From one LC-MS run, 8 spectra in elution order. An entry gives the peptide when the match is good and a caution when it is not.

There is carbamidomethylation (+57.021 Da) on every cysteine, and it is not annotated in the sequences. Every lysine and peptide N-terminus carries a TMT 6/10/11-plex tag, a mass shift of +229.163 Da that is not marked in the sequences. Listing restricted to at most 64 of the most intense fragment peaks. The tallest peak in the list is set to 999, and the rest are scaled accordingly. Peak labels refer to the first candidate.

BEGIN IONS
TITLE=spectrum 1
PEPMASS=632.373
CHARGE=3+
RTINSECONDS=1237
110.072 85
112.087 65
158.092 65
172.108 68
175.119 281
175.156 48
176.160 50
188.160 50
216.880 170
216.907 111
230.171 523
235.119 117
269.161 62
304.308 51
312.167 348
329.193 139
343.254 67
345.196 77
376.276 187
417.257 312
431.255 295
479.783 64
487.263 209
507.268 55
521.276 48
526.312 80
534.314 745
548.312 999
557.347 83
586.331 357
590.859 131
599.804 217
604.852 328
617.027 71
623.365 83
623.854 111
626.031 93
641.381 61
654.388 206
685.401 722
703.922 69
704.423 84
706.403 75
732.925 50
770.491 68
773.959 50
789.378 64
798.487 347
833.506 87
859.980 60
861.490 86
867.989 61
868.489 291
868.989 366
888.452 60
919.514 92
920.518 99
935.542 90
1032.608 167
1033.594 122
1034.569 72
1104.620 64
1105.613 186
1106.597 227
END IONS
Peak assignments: 175.119 is y1; 329.193 is y3; 487.263 is y5; 586.331 is y6; 685.401 is y7; 798.487 is y8; 935.542 is y9; 1032.608 is y10; 431.255 is b3^2; 479.783 is b4^2; 548.312 is b5^2; 604.852 is b6^2; 654.388 is b7^2; 703.922 is b8^2; 158.092 is y1-NH3; 312.167 is y3-NH3; 773.959 is b10-H2O^2; 833.506 is a3; 626.031 is precursor-NH3^3; 235.119 is PH internal; 110.072 is immonium H; 112.087 is immonium R-NH3; 230.171 is intact tag; 704.423 is b8^2 M+1
Assignment: KNCPHIVVGTPGR as its M+2 isotope
P(correct): 99%
Alternative assignments: none

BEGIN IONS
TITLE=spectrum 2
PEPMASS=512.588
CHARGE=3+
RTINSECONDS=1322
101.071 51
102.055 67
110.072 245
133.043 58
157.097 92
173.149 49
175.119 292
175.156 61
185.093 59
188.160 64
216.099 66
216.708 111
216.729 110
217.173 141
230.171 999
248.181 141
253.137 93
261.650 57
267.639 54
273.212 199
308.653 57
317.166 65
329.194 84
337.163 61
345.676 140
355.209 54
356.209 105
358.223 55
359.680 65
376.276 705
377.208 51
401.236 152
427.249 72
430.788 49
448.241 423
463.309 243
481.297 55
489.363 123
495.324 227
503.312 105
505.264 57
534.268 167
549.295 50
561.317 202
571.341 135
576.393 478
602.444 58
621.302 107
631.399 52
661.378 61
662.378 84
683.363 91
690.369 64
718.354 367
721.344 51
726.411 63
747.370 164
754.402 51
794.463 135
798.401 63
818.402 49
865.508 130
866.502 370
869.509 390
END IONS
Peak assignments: 175.119 is y1; 534.268 is y4; 267.639 is y4^2; 621.302 is y5; 718.354 is y6; 359.680 is y6^2; 377.208 is b1; 505.264 is b2; 747.370 is b5; 818.402 is b6; 754.402 is b6-CH4SO; 101.071 is immonium Q; 230.171 is intact tag
Assignment: M(ox)QQGGAPSPFDR
P(correct): 90%
Alternative assignments: none

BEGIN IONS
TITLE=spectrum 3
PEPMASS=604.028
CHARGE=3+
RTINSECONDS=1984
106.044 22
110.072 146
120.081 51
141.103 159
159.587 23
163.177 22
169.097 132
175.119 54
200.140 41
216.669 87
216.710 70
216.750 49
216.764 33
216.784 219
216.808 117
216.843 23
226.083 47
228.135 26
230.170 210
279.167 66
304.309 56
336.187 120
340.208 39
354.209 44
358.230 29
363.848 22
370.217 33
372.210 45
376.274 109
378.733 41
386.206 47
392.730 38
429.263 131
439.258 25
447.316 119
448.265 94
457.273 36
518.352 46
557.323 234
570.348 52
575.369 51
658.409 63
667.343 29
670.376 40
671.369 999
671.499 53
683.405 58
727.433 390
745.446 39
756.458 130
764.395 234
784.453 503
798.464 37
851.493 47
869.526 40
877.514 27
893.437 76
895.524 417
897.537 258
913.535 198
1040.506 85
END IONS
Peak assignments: 376.274 is y1; 447.316 is y2; 518.352 is y3; 575.369 is y4; 658.409 is y5; 745.446 is y6; 913.535 is y8; 457.273 is y8^2; 570.348 is y10^2; 358.230 is b2; 429.263 is b3; 557.323 is b4; 671.369 is b5; 784.453 is b6; 897.537 is b7; 727.433 is y6-H2O; 798.464 is y7-H2O; 895.524 is y8-H2O; 448.265 is y8-H2O^2; 756.458 is a6; 141.103 is PA-CO internal; 169.097 is PA internal; 200.140 is NI-CO internal; 228.135 is NI internal; 230.170 is intact tag
Assignment: GAAQNIIPAST(-h2o)GAAK
P(correct): 85%
Alternative assignments: GAAQNIIPAS(-h2o)TGAAK (confidence 5%)
The site of the modification is ambiguous.

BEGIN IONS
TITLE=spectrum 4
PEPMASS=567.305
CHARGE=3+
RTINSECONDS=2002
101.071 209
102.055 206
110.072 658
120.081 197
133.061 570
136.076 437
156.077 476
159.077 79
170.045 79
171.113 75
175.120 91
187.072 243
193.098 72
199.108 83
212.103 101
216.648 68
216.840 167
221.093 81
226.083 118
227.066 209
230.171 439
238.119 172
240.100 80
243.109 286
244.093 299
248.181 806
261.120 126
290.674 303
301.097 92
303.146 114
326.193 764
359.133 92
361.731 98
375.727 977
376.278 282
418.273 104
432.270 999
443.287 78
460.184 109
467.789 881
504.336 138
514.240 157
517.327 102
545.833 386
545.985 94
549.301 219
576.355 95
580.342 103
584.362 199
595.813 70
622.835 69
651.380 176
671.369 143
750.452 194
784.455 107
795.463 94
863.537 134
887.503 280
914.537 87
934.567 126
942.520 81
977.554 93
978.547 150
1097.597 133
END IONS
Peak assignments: 133.061 is y1; 261.120 is y2; 443.287 is b2; 580.342 is b3; 290.674 is b3^2; 651.380 is b4; 326.193 is b4^2; 750.452 is b5; 375.727 is b5^2; 863.537 is b6; 432.270 is b6^2; 934.567 is b7; 467.789 is b7^2; 517.327 is b8^2; 545.833 is b9^2; 243.109 is y2-H2O; 244.093 is y2-NH3; 159.077 is GE-CO internal; 171.113 is AV internal; 187.072 is GE internal; 193.098 is GY-CO internal; 221.093 is GY internal; 101.071 is immonium Q; 102.055 is immonium E; 110.072 is immonium H; 136.076 is immonium Y; 230.171 is intact tag
Assignment: VNHAVLAVGYGEQN
P(correct): 99%
Alternative assignments: none

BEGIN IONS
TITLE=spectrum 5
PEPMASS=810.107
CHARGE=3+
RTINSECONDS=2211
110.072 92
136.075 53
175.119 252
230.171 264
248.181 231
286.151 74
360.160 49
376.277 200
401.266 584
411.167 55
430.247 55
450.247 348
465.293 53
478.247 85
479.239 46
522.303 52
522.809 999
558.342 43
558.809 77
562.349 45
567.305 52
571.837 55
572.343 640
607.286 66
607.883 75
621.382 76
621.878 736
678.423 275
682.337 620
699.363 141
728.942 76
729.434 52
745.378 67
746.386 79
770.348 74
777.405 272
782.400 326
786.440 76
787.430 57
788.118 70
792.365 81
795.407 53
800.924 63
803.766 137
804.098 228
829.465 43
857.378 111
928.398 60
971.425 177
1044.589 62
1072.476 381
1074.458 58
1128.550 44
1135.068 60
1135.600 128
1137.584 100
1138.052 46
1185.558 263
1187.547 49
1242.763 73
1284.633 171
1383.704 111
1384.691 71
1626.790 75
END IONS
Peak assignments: 175.119 is y1; 478.247 is y4; 607.286 is y5; 770.348 is y6; 857.378 is y7; 971.425 is y8; 1072.476 is y9; 1185.558 is y10; 1284.633 is y11; 1383.704 is y12; 1626.790 is y14; 401.266 is b3^2; 465.293 is b4^2; 1044.589 is b5; 522.809 is b5^2; 572.343 is b6^2; 1242.763 is b7; 621.878 is b7^2; 678.423 is b8^2; 728.942 is b9^2; 829.465 is b11^2; 803.766 is precursor-H2O^3; 804.098 is precursor-NH3^3; 136.075 is immonium Y; 230.171 is intact tag
Assignment: KVDQDVVITNSYETAMR as its M+1 isotope
P(correct): 99%
Alternative assignments: none

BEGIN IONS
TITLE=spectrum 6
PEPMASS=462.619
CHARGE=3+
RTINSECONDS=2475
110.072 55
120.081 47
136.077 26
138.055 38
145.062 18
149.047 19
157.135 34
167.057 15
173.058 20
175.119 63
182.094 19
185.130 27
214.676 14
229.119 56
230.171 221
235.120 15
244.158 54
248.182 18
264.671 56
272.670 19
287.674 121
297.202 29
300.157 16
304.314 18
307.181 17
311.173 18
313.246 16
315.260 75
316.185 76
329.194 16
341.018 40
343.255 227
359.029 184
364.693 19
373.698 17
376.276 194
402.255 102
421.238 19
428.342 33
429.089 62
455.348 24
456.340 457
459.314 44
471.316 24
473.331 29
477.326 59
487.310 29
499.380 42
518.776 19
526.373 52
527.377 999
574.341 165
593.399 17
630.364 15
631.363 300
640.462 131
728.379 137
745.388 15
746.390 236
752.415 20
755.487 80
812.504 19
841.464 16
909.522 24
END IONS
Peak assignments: 376.276 is y1; 477.326 is y2; 574.341 is y3; 287.674 is y3^2; 631.363 is y4; 316.185 is y4^2; 746.390 is y5; 373.698 is y5^2; 343.255 is b1; 456.340 is b2; 527.377 is b3; 640.462 is b4; 755.487 is b5; 812.504 is b6; 909.522 is b7; 459.314 is y2-H2O; 307.181 is y4-H2O^2; 728.379 is y5-H2O; 364.693 is y5-H2O^2; 841.464 is y6-H2O; 421.238 is y6-H2O^2; 315.260 is a1; 428.342 is a2; 499.380 is a3; 145.062 is DG-CO internal; 157.135 is IA-CO internal; 173.058 is DG internal; 185.130 is IA internal; 229.119 is LD internal; 300.157 is ALD internal; 230.171 is intact tag
Assignment: IIALDGD(-h2o)TK
P(correct): 80%
Alternative assignments: IIALDGDT(-h2o)K (confidence 5%)
The site of the modification is ambiguous.

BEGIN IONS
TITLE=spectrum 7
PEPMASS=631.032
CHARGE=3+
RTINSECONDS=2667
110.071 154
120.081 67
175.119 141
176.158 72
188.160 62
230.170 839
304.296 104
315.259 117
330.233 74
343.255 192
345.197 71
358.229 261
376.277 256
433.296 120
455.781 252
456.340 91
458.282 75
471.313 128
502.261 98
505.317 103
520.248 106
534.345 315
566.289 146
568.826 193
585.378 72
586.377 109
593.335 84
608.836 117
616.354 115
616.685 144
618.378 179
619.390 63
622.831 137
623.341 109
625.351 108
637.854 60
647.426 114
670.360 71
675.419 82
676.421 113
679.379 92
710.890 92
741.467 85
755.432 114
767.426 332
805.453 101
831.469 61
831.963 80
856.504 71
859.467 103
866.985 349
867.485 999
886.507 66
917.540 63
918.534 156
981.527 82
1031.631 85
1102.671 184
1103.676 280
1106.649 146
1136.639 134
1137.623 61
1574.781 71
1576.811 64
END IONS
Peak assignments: 376.277 is y1; 433.296 is y2; 534.345 is y3; 647.426 is y4; 1136.639 is y8; 568.826 is y8^2; 710.890 is y10^2; 767.426 is y11^2; 358.229 is b1; 471.313 is b2; 618.378 is b3; 755.432 is b4; 502.261 is b6^2; 566.289 is b7^2; 622.831 is b8^2; 679.379 is b9^2; 670.360 is b9-H2O^2; 330.233 is a1; 625.351 is precursor-NH3^3; 110.071 is immonium H; 120.081 is immonium F; 230.170 is intact tag
Assignment: QLFHPEQLITGK and a sodium ion in place of a proton (+21.982 Da), position not fixed by the fragments
P(correct): 90%
Alternative assignments: none

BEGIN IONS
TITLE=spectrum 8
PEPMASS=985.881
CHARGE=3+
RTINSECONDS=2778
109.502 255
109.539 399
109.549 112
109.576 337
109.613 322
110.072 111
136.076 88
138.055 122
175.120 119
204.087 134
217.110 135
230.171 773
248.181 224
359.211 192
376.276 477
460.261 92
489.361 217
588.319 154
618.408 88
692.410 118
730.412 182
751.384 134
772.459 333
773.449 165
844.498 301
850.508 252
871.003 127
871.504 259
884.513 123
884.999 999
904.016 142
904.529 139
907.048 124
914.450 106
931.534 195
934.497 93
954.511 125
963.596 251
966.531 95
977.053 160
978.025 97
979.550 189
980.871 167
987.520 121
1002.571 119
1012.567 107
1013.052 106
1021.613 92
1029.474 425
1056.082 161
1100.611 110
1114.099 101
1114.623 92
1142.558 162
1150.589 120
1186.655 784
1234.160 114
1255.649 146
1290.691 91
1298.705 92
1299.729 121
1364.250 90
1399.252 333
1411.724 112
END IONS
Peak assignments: 376.276 is y1; 489.361 is y2; 618.408 is y3; 844.498 is y5; 931.534 is y6; 1002.571 is y7; 1186.655 is y9; 772.459 is y10^2; 850.508 is y12^2; 907.048 is y13^2; 963.596 is y14^2; 1298.705 is y19^2; 359.211 is b1; 460.261 is b2; 588.319 is b3; 751.384 is b4; 914.450 is b5; 1029.474 is b6; 1142.558 is b7; 1255.649 is b8; 1411.724 is b10; 884.999 is b11^2; 977.053 is b13^2; 1012.567 is b14^2; 1056.082 is b15^2; 730.412 is y4-NH3; 979.550 is precursor-H2O^3; 136.076 is immonium Y; 230.171 is intact tag
Assignment: ETQYYDILGVKPSASPEEIK as its M+1 isotope
P(correct): 90%
Alternative assignments: none

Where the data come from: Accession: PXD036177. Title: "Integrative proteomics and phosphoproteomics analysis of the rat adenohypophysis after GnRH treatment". Taxon: Rattus norvegicus. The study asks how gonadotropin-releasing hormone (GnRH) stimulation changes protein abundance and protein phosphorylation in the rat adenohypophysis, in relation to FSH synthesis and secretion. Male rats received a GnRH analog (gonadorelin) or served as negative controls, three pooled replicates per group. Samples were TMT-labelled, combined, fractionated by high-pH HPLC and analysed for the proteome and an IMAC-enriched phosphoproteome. Proteolysis was carried out with trypsin. Recorded with HCD fragmentation (instrument: Q Exactive HF).